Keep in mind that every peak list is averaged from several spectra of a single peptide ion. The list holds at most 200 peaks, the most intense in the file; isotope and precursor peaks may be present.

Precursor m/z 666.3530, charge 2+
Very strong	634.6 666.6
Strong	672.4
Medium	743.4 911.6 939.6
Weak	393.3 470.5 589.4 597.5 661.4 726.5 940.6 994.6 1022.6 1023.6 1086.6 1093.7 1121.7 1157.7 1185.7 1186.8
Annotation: 393.3 y3 +M[Oxidation]VK | 589.4 y5 +PV | 672.4 b6 | 743.4 b7 +A | 939.6 b9 +PV | 470.5 b9²⁺ | 1086.6 b10 +M[Oxidation] | 1185.7 b11 +V | 726.5 b7-NH3 | 911.6 a9 | 940.6 b9 13C | 1186.8 b11 13C
First choice: RAVETDAPVM[Oxidation]VK (90%)
Theoretical neutral mass: 1330.6915 Da | Intensity explained: 36% | Backbone bonds with an ion: 5 of 11 | Order not fixed by the main ion series: R1-D6, P8-V9

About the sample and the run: organism=Zea mays. The spectra were recorded with HCD fragmentation. Expect fragment mass errors of up to 0.5 m/z.